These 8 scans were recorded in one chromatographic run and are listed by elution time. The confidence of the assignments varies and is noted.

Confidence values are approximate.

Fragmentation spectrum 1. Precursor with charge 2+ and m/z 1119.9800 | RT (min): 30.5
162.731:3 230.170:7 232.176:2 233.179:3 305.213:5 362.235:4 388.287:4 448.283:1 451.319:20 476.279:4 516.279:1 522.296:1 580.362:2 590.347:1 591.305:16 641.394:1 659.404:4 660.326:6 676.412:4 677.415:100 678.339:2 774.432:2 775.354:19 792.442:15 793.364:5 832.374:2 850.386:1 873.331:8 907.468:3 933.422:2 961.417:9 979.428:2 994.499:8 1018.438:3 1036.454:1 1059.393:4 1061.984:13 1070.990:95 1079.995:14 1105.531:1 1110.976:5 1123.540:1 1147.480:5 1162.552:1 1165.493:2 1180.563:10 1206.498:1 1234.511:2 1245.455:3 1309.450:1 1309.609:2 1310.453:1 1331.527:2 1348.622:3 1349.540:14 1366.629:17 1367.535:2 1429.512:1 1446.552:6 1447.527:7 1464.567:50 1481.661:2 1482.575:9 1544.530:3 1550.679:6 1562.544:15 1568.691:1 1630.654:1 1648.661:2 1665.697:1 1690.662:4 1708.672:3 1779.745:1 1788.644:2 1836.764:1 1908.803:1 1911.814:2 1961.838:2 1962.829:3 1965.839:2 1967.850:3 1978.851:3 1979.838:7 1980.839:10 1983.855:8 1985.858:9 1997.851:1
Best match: [+304.2071]-GNDS[+79.9663]DGEGESDDPEK[+304.2071]
Estimated probability: 0.99
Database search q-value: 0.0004 | Protein: Vacuolar protein sorting-associated protein 4B (VPS4B, O75351) | Observed mass: 2237.945 Da
Matched peaks:
305.213 → intact tag
362.235 → b1+
448.283 → a2+
451.319 → y1+
476.279 → b2+
580.362 → y2+
591.305 → b3+
659.404 → y3-H2O+
660.326 → b4-H3PO4+
677.415 → y3+
774.432 → y4-H2O+
775.354 → b5-H3PO4+
792.442 → y4+
832.374 → b6-H3PO4+
873.331 → b5+
907.468 → y5+
961.417 → b7-H3PO4+
994.499 → y6+
1018.438 → b8-H3PO4+
1059.393 → b7+
1070.990 → prec-H3PO4++
1105.531 → y7-H2O+
1110.976 → prec-H2O++
1123.540 → y7+
1147.480 → b9-H3PO4+
1162.552 → y8-H2O+
1180.563 → y8+
1234.511 → b10-H3PO4+
1245.455 → b9+
1309.609 → y9+
1348.622 → y10-H2O+
1349.540 → b11-H3PO4+
1366.629 → y10+
1429.512 → b11-H2O+
1447.527 → b11+
1464.567 → b12-H3PO4+
1481.661 → y11+
1544.530 → b12-H2O+
1550.679 → y12-H3PO4+
1562.544 → b12+
1630.654 → y12-H2O+
1648.661 → y12+
1665.697 → y13-H3PO4+
1690.662 → b14-H3PO4+
1779.745 → y14-H3PO4+
1788.644 → b14+

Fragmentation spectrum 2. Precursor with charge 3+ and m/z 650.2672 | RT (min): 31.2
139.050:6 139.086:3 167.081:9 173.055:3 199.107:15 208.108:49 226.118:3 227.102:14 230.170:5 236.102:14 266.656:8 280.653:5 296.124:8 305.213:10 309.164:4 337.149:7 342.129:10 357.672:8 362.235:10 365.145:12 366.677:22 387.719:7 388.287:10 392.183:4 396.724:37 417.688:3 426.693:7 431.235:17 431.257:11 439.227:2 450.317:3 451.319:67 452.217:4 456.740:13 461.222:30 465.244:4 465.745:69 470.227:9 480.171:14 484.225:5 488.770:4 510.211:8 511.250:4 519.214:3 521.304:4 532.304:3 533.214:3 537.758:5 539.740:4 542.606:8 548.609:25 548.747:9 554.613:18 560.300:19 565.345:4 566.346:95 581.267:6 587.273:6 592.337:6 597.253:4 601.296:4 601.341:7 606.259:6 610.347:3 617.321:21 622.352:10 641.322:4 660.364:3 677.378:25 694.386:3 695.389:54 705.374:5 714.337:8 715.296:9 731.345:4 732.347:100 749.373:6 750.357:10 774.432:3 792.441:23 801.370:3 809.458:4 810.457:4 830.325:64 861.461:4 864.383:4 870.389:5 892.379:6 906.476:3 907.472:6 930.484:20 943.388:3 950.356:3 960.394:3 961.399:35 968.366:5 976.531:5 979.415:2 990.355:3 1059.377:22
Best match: [+304.2071]-GS[+79.9663]EGDC[+57.0215]S[+79.9663]PEDK[+304.2071]
Estimated probability: 0.99
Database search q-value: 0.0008 | Protein: G patch domain-containing protein 8 (GPATCH8, Q9UKJ3) | Observed mass: 1947.780 Da
Matched peaks:
173.055 → internal-GD
199.107 → internal-PE-CO
227.102 → internal-PE
305.213 → intact tag
342.129 → internal-PED
362.235 → b1+
387.719 → y4-H2O++
396.724 → y4++
431.235 → y5-H3PO4++
431.257 → b2-H3PO4+
451.319 → y1+
511.250 → y6-H3PO4++
560.300 → b3-H3PO4+
566.346 → y2+
617.321 → b4-H3PO4+
677.378 → y3-H2O+
695.389 → y3+
715.296 → b4+
732.347 → b5-H3PO4+
774.432 → y4-H2O+
792.441 → y4+
830.325 → b5+
861.461 → y5-H3PO4+
892.379 → b6-H3PO4+
990.355 → b6+
1059.377 → b7-H3PO4+

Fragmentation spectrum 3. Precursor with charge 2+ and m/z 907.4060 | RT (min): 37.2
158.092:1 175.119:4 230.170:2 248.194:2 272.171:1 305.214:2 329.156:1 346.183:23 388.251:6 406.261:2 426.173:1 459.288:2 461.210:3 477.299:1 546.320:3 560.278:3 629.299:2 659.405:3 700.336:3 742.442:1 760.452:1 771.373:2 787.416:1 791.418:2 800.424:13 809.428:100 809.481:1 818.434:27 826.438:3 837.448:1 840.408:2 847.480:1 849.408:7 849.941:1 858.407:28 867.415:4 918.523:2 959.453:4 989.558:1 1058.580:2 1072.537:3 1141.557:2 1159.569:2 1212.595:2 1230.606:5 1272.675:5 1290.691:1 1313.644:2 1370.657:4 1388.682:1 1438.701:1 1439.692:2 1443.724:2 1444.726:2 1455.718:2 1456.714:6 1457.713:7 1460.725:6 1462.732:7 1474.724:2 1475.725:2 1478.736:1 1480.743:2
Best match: [+304.2071]-T[+79.9663]ASLTSAAS[+79.9663]VDGNR
Estimated probability: 0.65
Also possible: [+304.2071]-TAS[+79.9663]LTSAAS[+79.9663]VDGNR 0.35
Protein: Protein NDRG2 (NDRG2, Q9UN36) | Observed mass: 1812.797 Da
Matched peaks (first sequence):
158.092 → y1-NH3+
175.119 → y1+
305.214 → intact tag
329.156 → y3-NH3+
346.183 → y3+
426.173 → y8-H2O++
459.288 → b2-H3PO4+
461.210 → y4+
546.320 → b3-H3PO4+
560.278 → y5+
629.299 → y6-H3PO4+
659.405 → b4-H3PO4+
700.336 → y7-H3PO4+
760.452 → b5-H3PO4+
771.373 → y8-H3PO4+
840.408 → b5-H2O+
847.480 → b6-H3PO4+
858.407 → prec-H3PO4++
918.523 → b7-H3PO4+
959.453 → y10-H3PO4+
989.558 → b8-H3PO4+
1072.537 → y11-H3PO4+
1159.569 → y12-H3PO4+
1230.606 → y13-H3PO4+
1370.657 → b11-H3PO4+

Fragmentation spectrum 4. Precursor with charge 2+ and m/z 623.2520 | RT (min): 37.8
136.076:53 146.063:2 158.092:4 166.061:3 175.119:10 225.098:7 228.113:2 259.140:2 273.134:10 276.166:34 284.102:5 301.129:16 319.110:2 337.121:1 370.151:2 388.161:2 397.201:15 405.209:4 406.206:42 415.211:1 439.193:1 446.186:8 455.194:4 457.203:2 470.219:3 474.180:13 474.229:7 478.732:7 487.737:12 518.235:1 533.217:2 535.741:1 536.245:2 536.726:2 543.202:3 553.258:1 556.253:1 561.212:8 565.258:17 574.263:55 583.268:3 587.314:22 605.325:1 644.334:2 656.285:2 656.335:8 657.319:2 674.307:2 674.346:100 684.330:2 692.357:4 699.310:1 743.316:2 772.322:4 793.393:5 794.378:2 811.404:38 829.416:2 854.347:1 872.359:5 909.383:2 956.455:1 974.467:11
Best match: [+42.0106]-MYHSLS[+79.9663]ETR
Estimated probability: 0.98
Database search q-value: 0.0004 | Protein: TBC1 domain family member 5 (TBC1D5, Q92609) | Observed mass: 1244.489 Da
Matched peaks:
136.076 → imm. Y
146.063 → a1+
158.092 → y1-NH3+
175.119 → y1+
225.098 → internal-HS
259.140 → y2-NH3+
273.134 → internal-YH-CO
276.166 → y2+
301.129 → internal-YH
319.110 → b2-H2O+
337.121 → b2+
370.151 → internal-YHS-H2O
388.161 → internal-YHS
405.209 → y3+
406.206 → y7-H3PO4++
446.186 → a3+
455.194 → y7++
474.180 → b3+
474.229 → y4-H3PO4+
487.737 → y8-H3PO4++
533.217 → a4+
536.726 → y8++
543.202 → b4-H2O+
561.212 → b4+
574.263 → prec-H3PO4++
587.314 → y5-H3PO4+
656.285 → b5-H2O+
674.346 → y6-H3PO4+
743.316 → b6-H3PO4+
772.322 → y6+
811.404 → y7-H3PO4+
872.359 → b7-H3PO4+
909.383 → y7+
974.467 → y8-H3PO4+

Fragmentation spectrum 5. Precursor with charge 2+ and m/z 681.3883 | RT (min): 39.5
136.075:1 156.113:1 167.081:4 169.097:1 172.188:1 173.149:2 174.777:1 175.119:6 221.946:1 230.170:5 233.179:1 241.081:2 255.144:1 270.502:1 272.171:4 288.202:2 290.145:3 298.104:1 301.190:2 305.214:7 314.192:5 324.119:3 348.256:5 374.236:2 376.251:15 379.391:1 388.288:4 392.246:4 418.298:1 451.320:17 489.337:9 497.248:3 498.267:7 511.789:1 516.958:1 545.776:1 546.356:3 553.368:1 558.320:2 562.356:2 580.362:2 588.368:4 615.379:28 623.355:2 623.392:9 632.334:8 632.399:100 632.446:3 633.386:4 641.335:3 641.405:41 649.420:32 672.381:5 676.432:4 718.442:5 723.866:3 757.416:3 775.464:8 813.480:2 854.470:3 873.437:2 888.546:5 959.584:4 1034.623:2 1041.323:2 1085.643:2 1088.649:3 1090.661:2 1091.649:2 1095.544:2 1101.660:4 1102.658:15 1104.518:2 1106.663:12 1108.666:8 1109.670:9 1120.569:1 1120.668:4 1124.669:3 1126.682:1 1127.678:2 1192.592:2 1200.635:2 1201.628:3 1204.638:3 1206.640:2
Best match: [+304.2071]-ALGS[+79.9663]PTK[+304.2071]
Estimated probability: 0.90
Also possible: [+304.2071]-ALGSPT[+79.9663]K[+304.2071] 0.05
Protein: N-acetylneuraminate-9-phosphate synthase (NANS, Q9NR45) | Observed mass: 1360.762 Da
Matched peaks (first sequence):
305.214 → intact tag
348.256 → a1+
376.251 → b1+
451.320 → y1+
489.337 → b2+
546.356 → b3+
615.379 → b4-H3PO4+
632.399 → prec-H3PO4++
649.420 → y3+
672.381 → prec-H2O++
718.442 → y4-H3PO4+
775.464 → y5-H3PO4+
813.480 → b6-H3PO4+
873.437 → y5+
888.546 → y6-H3PO4+

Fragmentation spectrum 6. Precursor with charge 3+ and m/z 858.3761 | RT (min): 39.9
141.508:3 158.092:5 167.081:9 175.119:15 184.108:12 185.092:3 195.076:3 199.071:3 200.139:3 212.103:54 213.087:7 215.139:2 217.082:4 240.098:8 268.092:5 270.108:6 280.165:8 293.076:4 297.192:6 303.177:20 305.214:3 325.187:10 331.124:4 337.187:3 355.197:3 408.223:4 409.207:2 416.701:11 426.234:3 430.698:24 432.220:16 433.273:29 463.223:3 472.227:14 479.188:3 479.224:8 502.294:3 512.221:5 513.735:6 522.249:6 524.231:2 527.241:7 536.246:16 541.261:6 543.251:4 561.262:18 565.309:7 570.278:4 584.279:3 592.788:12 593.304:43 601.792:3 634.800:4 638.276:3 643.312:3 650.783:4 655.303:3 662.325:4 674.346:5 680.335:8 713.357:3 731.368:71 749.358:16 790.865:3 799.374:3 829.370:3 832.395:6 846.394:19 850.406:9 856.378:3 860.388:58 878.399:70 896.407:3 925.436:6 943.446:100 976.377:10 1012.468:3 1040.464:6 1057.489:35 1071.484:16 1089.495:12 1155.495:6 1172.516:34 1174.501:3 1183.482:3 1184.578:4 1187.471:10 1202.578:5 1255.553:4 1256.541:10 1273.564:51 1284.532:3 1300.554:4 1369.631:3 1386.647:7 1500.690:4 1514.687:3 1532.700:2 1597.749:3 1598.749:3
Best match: [+304.2071]-QC[+57.0215]SS[+79.9663]EPNITDNPDGLEEGAR
Estimated probability: 0.95
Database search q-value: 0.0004 | Protein: Proline-rich protein 5-like (PRR5L, Q6MZQ0) | Observed mass: 2572.106 Da
Matched peaks:
158.092 → y1-NH3+
175.119 → y1+
184.108 → internal-PN-CO
185.092 → internal-PD-CO
199.071 → internal-TD-H2O
212.103 → internal-PN
213.087 → internal-PD
215.139 → internal-IT
217.082 → internal-TD
270.108 → internal-PDG
303.177 → y3+
305.214 → intact tag
325.187 → internal-PNI
331.124 → internal-TDN
426.234 → internal-PNIT
432.220 → y4+
433.273 → b1+
463.223 → y9-H2O++
472.227 → y9++
541.261 → internal-PNITD
543.251 → y5-H2O+
561.262 → y5+
565.309 → a2+
593.304 → b2+
655.303 → internal-PNITDN
662.325 → b3-H2O+
674.346 → y6+
680.335 → b3+
713.357 → y7-H2O+
731.368 → y7+
749.358 → b4-H3PO4+
790.865 → y15-NH3++
799.374 → y15++
829.370 → y8-NH3+
846.394 → y8+
878.399 → b5-H3PO4+
925.436 → y9-H2O+
943.446 → y9+
976.377 → b5+
1040.464 → y10-NH3+
1057.489 → y10+
1089.495 → b7-H3PO4+
1155.495 → y11-NH3+
1172.516 → y11+
1187.471 → b7+
1202.578 → b8-H3PO4+
1255.553 → y12-H2O+
1256.541 → y12-NH3+
1273.564 → y12+
1300.554 → b8+
1369.631 → y13-NH3+
1386.647 → y13+
1500.690 → y14+
1532.700 → b11-H3PO4+
1597.749 → y15+
1598.749 → y15+ isotope

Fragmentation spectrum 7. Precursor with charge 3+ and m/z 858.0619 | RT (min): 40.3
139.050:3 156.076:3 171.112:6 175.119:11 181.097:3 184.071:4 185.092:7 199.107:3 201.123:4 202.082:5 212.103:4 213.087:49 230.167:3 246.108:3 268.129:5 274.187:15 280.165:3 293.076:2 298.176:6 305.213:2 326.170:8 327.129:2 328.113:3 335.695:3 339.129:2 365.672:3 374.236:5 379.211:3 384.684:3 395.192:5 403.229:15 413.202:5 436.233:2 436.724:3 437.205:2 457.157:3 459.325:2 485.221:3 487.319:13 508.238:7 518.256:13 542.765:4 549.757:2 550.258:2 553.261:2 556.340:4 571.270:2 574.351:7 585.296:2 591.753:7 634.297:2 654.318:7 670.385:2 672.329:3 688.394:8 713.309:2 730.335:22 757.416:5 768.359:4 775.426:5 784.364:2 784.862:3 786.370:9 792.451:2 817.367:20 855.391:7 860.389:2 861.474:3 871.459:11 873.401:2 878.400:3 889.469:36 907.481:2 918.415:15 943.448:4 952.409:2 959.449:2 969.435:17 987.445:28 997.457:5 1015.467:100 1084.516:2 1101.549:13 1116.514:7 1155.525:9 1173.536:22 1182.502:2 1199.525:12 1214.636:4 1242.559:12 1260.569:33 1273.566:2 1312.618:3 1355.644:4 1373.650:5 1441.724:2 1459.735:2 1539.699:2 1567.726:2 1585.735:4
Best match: [+304.2071]-S[+79.9663]LSNSNPDISGTPTSPDDEVR
Estimated probability: 0.99
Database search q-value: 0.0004 | Protein: Dedicator of cytokinesis protein 7 (DOCK7, Q96N67) | Observed mass: 2571.164 Da
Matched peaks:
171.112 → internal-TP-CO
175.119 → y1+
181.097 → internal-TP-H2O
184.071 → internal-SN-H2O
185.092 → internal-SP
199.107 → internal-TP
201.123 → internal-LS
202.082 → internal-SN
212.103 → internal-NP
213.087 → internal-PD
246.108 → internal-SGT
274.187 → y2+
305.213 → intact tag
326.170 → internal-PDI
327.129 → internal-NPD
328.113 → internal-PDD
365.672 → y6++
403.229 → y3+
413.202 → internal-PDIS
457.157 → internal-PDDE
487.319 → b2-H3PO4+
508.238 → y9++
518.256 → y4+
549.757 → y10-H2O++
550.258 → y10-H2O++ isotope
571.270 → internal-PDISGT
574.351 → b3-H3PO4+
585.296 → b2+
654.318 → b3-H2O+
672.329 → b3+
688.394 → b4-H3PO4+
713.309 → y6-NH3+
730.335 → y6+
768.359 → b4-H2O+
775.426 → b5-H3PO4+
784.364 → y15-H2O++
784.862 → y15-NH3++
786.370 → b4+
817.367 → y7+
855.391 → b5-H2O+
873.401 → b5+
889.469 → b6-H3PO4+
918.415 → y8+
959.449 → a6+
969.435 → b6-H2O+
987.445 → b6+
997.457 → y9-H2O+
1015.467 → y9+
1101.549 → b8-H3PO4+
1116.514 → y10+
1155.525 → y11-H2O+
1173.536 → y11+
1182.502 → b8-NH3+
1199.525 → b8+
1214.636 → b9-H3PO4+
1242.559 → y12-H2O+
1260.569 → y12+
1312.618 → b9+
1355.644 → y13-H2O+
1373.650 → y13+
1459.735 → b12-H3PO4+
1539.699 → b12-H2O+
1567.726 → y15-H2O+
1585.735 → y15+

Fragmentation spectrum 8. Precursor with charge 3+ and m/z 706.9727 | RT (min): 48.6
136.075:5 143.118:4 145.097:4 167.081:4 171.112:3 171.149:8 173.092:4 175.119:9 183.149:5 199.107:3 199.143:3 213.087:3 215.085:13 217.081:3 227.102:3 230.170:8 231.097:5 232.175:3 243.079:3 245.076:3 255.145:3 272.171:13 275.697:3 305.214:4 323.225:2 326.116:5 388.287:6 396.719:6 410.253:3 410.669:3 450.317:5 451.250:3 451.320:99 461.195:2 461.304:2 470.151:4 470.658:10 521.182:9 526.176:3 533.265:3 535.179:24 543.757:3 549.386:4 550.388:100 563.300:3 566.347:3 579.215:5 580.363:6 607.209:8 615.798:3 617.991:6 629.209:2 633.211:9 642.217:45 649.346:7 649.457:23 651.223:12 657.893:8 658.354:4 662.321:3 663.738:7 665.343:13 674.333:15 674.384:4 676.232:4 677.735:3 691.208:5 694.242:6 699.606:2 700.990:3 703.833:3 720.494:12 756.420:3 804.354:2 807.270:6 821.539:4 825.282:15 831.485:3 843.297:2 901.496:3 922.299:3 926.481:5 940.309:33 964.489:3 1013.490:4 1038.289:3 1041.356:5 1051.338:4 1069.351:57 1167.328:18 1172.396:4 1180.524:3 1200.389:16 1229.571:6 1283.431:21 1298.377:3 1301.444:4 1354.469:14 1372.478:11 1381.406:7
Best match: [+42.0106]-S[+79.9663]DQDHSMDEMTAVVK[+304.2071]
Estimated probability: 0.75
Also possible: [+42.0106]-SDQDHS[+79.9663]MDEMTAVVK[+304.2071] 0.25
Protein: Transcription factor Sp1 (SP1, P08047) | Observed mass: 2117.896 Da
Matched peaks (first sequence):
143.118 → internal-AV-CO
145.097 → internal-TA-CO
171.112 → internal-AV
171.149 → internal-VV-CO
173.092 → internal-TA
199.143 → internal-VV
217.081 → internal-DE-CO
245.076 → internal-DE
275.697 → y2++
305.214 → intact tag
451.320 → y1+
470.151 → b4-H3PO4+
470.658 → b8-H3PO4++
535.179 → b9-H3PO4++
550.388 → y2+
607.209 → b5-H3PO4+
649.457 → y3+
651.223 → b11-H3PO4++
691.208 → b11-H2O++
694.242 → b6-H3PO4+
720.494 → y4+
821.539 → y5+
825.282 → b7-H3PO4+
940.309 → b8-H3PO4+
1038.289 → b8+
1069.351 → b9-H3PO4+
1167.328 → b9+
1200.389 → b10-H3PO4+
1298.377 → b10+
1301.444 → b11-H3PO4+
1372.478 → b12-H3PO4+
1381.406 → b11-H2O+

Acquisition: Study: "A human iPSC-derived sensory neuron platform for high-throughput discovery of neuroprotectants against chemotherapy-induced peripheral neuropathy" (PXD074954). Species of origin: Homo sapiens. The study builds a human iPSC-derived sensory neuron model of paclitaxel-induced axon degeneration and screens kinase inhibitors for neuroprotection, identifying STE20 kinases (MAP4K4, MINK1, TNIK) as targets. This dataset holds the 24 high-pH reversed-phase fractions of one TMTpro 18plex phosphoproteome multiplex, in which the compared conditions are mixed within each run. Conditions of this sample: run type: fraction series; extract: Fe-NTA phosphopeptide enrichment; fraction: 17. The protease used was trypsin. Instrument used: Orbitrap Ascend. Fragmentation used: HCD.